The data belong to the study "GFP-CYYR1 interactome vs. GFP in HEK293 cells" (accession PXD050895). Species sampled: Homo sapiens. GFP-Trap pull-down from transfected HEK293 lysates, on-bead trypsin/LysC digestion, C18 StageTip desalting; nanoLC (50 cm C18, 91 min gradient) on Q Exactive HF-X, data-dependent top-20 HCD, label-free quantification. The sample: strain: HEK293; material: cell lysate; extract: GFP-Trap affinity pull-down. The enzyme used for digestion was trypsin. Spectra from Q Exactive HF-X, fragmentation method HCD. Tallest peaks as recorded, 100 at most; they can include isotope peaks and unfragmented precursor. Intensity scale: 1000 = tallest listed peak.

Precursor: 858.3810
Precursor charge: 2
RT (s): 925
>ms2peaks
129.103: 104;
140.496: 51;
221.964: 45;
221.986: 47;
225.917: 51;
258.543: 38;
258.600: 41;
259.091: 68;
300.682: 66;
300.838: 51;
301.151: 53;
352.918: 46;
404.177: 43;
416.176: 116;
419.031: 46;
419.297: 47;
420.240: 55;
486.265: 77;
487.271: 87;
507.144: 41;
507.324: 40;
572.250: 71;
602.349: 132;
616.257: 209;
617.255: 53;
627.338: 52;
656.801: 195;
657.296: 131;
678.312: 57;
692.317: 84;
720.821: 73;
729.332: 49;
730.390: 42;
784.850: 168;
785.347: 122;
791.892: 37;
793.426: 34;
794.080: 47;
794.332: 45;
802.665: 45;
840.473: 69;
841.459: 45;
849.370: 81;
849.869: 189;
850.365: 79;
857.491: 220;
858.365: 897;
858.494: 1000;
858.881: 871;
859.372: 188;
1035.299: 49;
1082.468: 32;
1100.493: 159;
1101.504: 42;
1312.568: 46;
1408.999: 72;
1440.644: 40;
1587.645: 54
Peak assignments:
404.18  y4
616.26  y6 +PD
1587.65  y16
794.33  y16^2
301.15  b3 +KGD
416.18  b4 +D
1100.49  b11
1312.57  b13 +PD
656.80  b13^2
692.32  b14^2 +A
1440.64  b15 +G
720.82  b15^2
784.85  b16^2 +Q
259.09  y2-NH3
849.37  parent-H2O^2
849.87  parent-NH3^2
785.35  b16^2 M+1
850.37  parent-NH3^2 M+1
1101.50  b11 M+1
Shortlist: {"KGDDQSRQGGAPDAGQE": "99%"}
PTMs: none | Elemental formula: C66H106N24O30 | Calculated monoisotopic mass: 1714.7507 Da | Protein: T-complex protein 1 subunit gamma (CCT3, P49368) | Position in protein: 529-545 | Precursor neutral mass: 1714.747 Da | Order taken from the database: G2-D3, Q5-A11, P12-D13